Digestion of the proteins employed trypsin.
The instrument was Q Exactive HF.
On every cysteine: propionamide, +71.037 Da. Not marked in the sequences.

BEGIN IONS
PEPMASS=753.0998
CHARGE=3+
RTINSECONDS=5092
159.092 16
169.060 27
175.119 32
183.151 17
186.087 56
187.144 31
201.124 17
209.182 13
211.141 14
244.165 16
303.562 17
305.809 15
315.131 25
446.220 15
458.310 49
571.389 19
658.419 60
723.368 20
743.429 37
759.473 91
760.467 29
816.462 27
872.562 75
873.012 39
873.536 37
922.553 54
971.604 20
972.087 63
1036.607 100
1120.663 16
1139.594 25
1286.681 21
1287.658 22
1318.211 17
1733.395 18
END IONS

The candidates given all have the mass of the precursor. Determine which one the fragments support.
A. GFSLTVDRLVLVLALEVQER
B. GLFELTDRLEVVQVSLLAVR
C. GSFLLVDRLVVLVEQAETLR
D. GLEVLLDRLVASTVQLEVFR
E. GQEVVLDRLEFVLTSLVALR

E

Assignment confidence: high, 99%
Matched peaks: b2-NH3 = 169.06, y1 = 175.12, b2 = 186.09, int(SL) = 201.12, b3 = 315.13, y4 = 458.31, y5 = 571.39, y6 = 658.42, b7-H2O = 723.37, y7 = 759.47, y14^2+ = 816.46, y8 = 872.56, y15^2+ = 873.01, y16^2+ = 922.55, y17^2+ = 972.09, y18^2+ = 1036.61, b10 = 1139.59, b11 = 1286.68